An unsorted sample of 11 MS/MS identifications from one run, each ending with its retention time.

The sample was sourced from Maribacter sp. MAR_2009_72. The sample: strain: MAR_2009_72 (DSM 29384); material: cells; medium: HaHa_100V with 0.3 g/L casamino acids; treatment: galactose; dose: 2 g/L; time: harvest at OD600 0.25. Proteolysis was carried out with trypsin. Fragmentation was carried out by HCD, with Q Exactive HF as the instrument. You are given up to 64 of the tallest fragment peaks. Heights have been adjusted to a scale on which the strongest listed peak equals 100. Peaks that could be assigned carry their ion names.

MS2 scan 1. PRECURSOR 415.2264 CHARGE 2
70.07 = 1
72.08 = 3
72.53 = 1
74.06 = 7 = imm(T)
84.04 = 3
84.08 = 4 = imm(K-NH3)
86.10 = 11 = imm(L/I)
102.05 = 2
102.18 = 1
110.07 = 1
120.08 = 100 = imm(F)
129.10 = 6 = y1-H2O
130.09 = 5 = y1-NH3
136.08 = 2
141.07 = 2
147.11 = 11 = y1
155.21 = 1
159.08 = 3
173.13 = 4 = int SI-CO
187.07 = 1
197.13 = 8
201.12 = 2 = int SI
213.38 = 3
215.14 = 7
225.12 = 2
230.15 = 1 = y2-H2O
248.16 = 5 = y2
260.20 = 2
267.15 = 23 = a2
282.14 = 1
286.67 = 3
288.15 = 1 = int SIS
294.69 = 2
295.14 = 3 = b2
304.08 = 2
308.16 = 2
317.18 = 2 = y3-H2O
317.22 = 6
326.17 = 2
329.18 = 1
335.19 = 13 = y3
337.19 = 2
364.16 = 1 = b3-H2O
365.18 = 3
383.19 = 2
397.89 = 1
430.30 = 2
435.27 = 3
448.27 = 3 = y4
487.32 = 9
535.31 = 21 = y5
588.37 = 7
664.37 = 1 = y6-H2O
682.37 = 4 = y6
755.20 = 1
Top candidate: FFSISTK [very strong, 99%]
tR = 41.4 min

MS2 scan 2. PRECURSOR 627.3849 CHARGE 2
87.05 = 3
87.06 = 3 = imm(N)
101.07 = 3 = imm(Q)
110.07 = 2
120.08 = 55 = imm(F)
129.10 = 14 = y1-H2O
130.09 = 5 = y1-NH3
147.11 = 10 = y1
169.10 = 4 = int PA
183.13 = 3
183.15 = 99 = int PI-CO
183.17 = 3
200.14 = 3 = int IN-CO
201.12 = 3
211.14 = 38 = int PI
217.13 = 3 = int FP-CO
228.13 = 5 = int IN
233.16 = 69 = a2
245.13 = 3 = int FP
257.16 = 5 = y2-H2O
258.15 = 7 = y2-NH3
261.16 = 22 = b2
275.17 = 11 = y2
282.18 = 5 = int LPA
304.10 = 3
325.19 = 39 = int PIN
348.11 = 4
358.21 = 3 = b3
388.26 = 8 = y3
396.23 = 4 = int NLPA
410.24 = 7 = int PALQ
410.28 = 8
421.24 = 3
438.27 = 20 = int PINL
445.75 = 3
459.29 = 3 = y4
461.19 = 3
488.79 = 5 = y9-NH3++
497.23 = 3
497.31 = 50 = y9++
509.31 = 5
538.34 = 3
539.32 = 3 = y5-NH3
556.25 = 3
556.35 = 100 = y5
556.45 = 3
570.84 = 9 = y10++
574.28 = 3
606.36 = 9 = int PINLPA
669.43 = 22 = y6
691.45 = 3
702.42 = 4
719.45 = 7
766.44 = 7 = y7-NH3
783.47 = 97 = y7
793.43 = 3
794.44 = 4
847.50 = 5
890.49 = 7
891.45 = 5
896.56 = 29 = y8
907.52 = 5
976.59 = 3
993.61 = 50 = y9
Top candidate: IFPINLPALQK [very strong, 99%]
tR = 65.8 min

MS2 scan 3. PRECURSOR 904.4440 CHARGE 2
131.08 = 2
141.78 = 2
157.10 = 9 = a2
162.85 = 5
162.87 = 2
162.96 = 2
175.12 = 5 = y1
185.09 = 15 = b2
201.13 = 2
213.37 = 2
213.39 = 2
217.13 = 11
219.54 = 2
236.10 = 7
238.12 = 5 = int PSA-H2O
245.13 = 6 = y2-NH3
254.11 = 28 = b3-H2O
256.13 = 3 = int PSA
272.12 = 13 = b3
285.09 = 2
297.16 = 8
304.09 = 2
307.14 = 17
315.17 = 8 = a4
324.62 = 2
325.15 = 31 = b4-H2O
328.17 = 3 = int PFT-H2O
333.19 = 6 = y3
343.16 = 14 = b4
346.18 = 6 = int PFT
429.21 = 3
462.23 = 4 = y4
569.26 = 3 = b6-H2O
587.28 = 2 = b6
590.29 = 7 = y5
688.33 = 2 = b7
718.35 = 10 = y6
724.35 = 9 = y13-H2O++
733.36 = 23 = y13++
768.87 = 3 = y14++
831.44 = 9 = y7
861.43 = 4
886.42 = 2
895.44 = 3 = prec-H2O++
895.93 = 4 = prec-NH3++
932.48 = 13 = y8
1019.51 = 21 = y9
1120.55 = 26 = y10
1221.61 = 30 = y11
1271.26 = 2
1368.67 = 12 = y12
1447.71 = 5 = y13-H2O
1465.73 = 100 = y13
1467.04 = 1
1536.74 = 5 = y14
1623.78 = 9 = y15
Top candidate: SPSAPFTTSTLQQEASR [very strong, 99%]
tR = 43.6 min

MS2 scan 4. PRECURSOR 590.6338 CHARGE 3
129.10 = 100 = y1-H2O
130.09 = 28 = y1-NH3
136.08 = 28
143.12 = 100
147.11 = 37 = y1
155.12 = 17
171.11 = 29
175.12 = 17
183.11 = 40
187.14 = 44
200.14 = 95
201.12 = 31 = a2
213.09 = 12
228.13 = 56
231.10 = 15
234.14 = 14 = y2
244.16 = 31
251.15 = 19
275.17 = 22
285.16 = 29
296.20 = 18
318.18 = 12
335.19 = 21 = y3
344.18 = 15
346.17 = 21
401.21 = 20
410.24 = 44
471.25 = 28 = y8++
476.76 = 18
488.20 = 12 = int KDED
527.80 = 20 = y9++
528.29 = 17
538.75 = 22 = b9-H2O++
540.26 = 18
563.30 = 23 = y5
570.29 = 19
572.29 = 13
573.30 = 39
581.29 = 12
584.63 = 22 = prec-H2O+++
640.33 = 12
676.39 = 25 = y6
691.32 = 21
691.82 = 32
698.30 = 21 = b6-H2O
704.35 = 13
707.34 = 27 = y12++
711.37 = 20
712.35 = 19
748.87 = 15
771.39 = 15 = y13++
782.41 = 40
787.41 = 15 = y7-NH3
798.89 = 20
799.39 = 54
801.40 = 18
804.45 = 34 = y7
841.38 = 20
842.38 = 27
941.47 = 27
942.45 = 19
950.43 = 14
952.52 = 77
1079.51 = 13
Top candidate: EVKDEDIHQIVETSK [very strong, 99%]
Apparently also in the isolation window: NIGIAAHIDAGK [z=2] - 228.13: b2 | 275.17: y3 | 285.16: b3 | 782.41: y8 | 952.52: y10
tR = 34.8 min

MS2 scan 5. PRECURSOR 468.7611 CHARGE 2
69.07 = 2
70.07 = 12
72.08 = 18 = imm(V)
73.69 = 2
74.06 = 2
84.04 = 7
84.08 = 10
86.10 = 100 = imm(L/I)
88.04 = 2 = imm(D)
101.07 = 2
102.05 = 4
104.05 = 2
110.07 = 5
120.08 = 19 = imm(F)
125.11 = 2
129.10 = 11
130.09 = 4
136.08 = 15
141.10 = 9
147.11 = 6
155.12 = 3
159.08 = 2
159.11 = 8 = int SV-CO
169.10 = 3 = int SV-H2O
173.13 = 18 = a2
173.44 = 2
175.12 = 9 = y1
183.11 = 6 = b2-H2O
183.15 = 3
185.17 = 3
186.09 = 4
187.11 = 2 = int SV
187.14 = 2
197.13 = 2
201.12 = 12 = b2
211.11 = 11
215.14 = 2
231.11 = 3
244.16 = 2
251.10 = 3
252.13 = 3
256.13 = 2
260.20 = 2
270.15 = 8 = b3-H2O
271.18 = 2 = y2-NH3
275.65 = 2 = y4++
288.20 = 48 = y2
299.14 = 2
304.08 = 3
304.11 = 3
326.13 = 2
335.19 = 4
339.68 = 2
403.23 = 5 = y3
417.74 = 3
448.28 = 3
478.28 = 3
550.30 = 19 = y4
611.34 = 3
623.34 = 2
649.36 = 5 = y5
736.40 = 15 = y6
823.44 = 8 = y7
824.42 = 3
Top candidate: LSSVFDIR [very strong, 99%]
tR = 52.3 min

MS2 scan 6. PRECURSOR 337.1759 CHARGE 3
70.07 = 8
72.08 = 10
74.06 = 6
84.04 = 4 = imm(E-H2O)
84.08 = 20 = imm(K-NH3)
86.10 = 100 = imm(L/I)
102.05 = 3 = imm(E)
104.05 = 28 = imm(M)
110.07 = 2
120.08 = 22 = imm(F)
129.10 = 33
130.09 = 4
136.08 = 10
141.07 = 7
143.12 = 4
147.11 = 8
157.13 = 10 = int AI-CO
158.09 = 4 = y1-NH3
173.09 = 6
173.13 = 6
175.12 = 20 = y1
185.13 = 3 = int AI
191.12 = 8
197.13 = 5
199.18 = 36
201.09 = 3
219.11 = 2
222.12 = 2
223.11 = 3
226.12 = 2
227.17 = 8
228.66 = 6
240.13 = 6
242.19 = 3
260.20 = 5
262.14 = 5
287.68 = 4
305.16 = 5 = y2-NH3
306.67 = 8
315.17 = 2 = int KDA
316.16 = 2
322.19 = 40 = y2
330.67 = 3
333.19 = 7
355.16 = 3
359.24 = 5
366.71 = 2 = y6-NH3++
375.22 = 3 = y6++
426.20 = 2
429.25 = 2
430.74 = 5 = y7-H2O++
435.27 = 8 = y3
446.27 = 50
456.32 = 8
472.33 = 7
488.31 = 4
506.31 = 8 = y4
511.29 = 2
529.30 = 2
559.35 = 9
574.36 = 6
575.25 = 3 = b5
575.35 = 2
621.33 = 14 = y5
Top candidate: MEKDAIFR [very strong, 99%]
tR = 28.9 min

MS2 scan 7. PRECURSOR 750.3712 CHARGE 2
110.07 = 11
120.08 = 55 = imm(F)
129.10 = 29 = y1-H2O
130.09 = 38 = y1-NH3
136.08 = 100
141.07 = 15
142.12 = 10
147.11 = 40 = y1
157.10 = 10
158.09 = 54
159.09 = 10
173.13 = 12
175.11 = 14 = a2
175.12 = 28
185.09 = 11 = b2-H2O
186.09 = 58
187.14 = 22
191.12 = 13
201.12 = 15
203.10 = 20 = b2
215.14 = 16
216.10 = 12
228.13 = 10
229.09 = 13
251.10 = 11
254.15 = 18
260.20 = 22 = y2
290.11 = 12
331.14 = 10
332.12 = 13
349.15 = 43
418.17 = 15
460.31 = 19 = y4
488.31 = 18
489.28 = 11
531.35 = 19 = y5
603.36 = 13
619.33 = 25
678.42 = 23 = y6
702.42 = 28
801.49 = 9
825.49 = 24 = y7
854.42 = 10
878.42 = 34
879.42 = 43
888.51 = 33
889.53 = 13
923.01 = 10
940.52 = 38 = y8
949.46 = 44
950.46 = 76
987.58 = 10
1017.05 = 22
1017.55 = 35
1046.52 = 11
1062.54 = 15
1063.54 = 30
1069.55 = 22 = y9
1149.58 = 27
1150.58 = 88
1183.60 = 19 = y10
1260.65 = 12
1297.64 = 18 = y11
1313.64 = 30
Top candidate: TTNNEDFFASLIK [very strong, 99%]
Apparently also in the isolation window: LTGMAFRVPTADVSVVDLTVR [z=3] - 215.14: b2 | 702.42: y6 | 888.51: y8 | 987.58: y9 | 1260.65: b12
tR = 68.5 min

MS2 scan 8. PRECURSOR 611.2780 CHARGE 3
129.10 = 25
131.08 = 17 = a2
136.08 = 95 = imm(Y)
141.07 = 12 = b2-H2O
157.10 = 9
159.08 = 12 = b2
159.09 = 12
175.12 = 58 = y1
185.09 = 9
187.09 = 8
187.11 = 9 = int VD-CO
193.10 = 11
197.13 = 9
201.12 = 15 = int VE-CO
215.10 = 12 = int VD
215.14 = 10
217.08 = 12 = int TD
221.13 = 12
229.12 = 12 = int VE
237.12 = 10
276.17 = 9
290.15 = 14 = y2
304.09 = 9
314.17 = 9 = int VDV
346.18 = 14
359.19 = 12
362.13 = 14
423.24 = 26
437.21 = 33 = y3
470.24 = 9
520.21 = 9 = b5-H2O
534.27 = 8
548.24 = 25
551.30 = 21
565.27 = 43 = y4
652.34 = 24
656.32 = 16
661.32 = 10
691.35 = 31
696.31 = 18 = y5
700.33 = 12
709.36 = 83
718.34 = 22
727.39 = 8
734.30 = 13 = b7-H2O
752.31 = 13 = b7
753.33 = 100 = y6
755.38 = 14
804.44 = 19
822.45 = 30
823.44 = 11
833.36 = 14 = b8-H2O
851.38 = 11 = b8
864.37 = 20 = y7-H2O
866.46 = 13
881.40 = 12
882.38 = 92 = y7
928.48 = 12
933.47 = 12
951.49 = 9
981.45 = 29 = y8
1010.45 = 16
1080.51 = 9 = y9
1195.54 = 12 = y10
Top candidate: GTDTYVDVVEGMQFDR [very strong, 99%]
Apparently also in the isolation window: SPSEFLGYELGTQFTR [z=3] - 185.09: b2 | 276.17: y2 | 423.24: y3 | 548.24: b5 | 551.30: y4 | 652.34: y5 | 661.32: b6 | 709.36: y6 | 718.34: b7 | 822.45: y7 | 881.40: b8 | 951.49: y8 | 1010.45: b9
tR = 68.9 min

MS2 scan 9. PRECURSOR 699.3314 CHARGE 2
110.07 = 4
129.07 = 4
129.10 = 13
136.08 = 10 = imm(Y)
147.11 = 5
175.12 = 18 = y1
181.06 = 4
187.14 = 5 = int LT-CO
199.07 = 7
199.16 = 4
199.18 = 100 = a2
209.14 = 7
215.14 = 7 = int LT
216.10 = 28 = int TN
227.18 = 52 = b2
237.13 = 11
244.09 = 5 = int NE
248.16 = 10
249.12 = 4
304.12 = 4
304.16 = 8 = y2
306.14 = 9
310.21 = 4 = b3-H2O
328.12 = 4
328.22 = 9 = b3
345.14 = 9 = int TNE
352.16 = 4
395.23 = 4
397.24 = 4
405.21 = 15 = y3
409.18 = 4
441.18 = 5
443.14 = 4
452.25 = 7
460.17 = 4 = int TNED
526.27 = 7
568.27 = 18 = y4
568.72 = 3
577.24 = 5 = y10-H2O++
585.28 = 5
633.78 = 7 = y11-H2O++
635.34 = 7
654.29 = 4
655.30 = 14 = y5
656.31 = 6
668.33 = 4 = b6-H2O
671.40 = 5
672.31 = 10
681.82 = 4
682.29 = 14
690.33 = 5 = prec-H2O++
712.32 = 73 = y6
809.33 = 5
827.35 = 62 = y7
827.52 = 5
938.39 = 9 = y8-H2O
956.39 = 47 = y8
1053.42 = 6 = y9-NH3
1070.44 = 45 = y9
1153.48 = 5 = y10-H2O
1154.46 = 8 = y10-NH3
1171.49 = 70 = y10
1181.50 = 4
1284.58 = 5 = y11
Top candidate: LLTNEDGSYTER [very strong, 99%]
tR = 33.4 min

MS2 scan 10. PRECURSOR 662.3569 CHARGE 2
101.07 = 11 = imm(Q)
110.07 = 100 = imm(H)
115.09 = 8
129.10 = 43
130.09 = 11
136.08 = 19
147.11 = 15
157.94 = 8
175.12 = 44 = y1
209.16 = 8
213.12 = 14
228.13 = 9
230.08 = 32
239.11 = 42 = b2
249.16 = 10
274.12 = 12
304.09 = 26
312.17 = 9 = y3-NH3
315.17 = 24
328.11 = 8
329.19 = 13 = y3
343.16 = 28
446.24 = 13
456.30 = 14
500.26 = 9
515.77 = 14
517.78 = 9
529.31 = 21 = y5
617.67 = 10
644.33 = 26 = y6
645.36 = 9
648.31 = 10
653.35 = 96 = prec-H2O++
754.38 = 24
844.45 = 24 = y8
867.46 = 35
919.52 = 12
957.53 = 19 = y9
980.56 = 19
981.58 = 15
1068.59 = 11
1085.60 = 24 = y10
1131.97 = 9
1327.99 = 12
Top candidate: HTQLTVDVTPGR [very strong, 99%]
tR = 30.2 min

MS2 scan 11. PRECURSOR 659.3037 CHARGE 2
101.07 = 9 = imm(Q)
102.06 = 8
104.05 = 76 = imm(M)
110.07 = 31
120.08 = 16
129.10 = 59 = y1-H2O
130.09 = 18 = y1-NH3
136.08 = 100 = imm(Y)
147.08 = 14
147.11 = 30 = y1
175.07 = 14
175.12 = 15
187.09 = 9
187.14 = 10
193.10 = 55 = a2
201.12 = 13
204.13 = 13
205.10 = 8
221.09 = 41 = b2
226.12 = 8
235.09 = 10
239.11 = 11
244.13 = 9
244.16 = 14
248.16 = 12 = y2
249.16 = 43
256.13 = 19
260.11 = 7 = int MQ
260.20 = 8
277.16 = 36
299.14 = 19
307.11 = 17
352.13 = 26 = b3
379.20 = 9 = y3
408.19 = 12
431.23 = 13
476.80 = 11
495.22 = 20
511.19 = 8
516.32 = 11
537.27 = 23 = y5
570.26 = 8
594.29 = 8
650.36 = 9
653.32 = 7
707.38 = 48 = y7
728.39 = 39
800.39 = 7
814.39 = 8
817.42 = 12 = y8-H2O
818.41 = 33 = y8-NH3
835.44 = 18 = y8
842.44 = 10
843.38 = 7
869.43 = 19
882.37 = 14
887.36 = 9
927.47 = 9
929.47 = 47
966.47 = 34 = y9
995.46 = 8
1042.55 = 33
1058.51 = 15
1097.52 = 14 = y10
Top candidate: GYMMQGLGTMTK [very strong, 99%]
tR = 47.0 min